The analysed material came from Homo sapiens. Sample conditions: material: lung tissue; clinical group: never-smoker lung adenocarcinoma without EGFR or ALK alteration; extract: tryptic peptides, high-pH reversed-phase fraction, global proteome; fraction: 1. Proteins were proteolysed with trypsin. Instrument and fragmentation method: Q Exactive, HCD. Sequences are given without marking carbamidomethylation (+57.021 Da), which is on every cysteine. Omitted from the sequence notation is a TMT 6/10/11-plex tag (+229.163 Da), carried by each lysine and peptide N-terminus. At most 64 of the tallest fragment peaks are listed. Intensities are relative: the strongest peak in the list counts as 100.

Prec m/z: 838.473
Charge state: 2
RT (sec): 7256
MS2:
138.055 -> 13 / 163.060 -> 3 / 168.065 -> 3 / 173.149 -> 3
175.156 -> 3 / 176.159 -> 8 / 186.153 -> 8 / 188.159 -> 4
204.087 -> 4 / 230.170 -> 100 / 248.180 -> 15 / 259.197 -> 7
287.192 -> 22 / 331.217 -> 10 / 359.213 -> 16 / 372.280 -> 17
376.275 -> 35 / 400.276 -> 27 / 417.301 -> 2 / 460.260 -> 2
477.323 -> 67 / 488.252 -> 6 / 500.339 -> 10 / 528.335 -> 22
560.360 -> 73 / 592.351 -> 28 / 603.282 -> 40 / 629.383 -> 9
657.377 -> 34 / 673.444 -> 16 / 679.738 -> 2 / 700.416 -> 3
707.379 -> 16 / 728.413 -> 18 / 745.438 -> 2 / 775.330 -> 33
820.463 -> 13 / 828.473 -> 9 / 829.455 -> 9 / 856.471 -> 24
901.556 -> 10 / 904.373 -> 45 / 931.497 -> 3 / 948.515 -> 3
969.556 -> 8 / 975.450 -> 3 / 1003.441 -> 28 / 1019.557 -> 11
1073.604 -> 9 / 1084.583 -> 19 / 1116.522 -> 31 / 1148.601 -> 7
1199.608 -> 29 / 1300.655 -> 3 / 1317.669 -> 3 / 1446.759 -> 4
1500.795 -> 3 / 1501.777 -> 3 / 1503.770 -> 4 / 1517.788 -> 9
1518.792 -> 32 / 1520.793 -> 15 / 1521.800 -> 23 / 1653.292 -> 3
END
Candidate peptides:
- GLQEAQLDDTK 90%
Theoretical neutral mass: 1674.9194 Da | Bonds covered: 10 of 10 | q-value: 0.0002 | Measured neutral mass: 1674.931 Da
Marked peaks: tag ion 230.170; a1 259.197; b1 287.192; a2 372.280; y1 376.275; b2 400.276; y2 477.323; a3 500.339; b3 528.335; y3 592.351; a4 629.383; b4 657.377; a5 700.416; y4 707.379; b5 728.413; y5 820.463; a6 828.473; p-H2O++ 829.455; b6 856.471; y6-NH3 931.497; y6 948.515; b7 969.556; y7 1019.557; b8 1084.583; y8 1148.601; b9 1199.608; b10 1300.655